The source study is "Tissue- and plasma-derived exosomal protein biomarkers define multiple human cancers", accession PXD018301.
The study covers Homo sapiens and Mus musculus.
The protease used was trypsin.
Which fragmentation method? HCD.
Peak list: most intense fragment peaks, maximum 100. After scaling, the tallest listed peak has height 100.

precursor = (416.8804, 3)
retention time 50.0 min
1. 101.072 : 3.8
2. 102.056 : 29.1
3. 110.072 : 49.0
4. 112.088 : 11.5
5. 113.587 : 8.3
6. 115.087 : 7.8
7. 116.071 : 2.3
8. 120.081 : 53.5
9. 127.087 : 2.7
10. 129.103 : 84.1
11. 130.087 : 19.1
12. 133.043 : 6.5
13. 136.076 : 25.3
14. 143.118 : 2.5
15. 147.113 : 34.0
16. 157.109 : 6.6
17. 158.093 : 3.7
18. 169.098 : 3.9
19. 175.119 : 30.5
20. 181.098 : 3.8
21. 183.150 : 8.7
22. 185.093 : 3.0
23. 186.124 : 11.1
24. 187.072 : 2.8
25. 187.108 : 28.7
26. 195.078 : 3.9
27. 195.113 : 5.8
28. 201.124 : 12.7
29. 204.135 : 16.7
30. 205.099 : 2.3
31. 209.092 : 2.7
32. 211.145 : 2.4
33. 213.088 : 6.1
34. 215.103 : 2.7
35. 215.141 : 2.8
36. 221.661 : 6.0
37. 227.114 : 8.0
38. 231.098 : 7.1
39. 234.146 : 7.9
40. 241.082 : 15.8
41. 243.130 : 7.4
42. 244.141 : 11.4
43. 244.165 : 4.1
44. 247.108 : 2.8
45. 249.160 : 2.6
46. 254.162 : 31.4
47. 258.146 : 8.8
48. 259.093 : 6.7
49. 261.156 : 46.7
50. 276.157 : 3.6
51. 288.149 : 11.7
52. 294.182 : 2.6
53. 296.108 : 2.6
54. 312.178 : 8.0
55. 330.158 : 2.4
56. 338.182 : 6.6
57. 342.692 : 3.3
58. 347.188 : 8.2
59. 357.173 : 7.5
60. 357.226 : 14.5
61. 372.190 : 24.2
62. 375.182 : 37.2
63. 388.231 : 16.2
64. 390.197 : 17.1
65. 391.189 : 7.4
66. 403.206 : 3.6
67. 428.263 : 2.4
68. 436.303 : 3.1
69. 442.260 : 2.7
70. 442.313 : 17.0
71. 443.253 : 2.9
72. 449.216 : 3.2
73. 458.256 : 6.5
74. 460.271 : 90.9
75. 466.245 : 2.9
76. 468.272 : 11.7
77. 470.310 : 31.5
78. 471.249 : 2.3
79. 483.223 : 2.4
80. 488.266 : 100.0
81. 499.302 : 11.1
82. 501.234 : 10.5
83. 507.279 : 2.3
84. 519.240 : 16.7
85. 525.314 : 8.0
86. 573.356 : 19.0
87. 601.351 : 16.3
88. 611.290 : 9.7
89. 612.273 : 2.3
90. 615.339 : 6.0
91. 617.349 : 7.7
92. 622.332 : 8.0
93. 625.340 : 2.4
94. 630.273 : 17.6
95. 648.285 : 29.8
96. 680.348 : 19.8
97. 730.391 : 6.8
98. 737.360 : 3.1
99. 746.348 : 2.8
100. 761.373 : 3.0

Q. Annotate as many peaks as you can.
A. 147.113 -> y1 | 204.135 -> y2 | 261.156 -> y3 | 390.197 -> y4 | 519.240 -> y5 | 648.285 -> y6 | 761.373 -> y7 | 288.149 -> b2 | 375.182 -> b3 | 488.266 -> b4 | 601.351 -> b5 | 730.391 -> b6 | 129.103 -> y1-H2O | 130.087 -> y1-NH3 | 186.124 -> y2-H2O | 187.108 -> y2-NH3 | 372.190 -> y4-H2O | 501.234 -> y5-H2O | 630.273 -> y6-H2O | 357.173 -> b3-H2O | 347.188 -> a3 | 460.271 -> a4 | 573.356 -> a5 | 443.253 -> int SLIE | 102.056 -> immonium E | 112.088 -> immonium R-NH3

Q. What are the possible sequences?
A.
1. RMSLIEEEGGK | 99%

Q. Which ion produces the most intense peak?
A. At m/z 488.266 the ion is b4, which denotes the first 4 residues (RMSL), charge 1+.

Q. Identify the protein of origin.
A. Glycogen phosphorylase, liver form (Pygl, Q9ET01, Mus musculus), residues 428 to 438.

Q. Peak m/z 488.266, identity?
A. Peak at m/z 488.266, assigned b4: the first 4 residues (RMSL), charge 1+.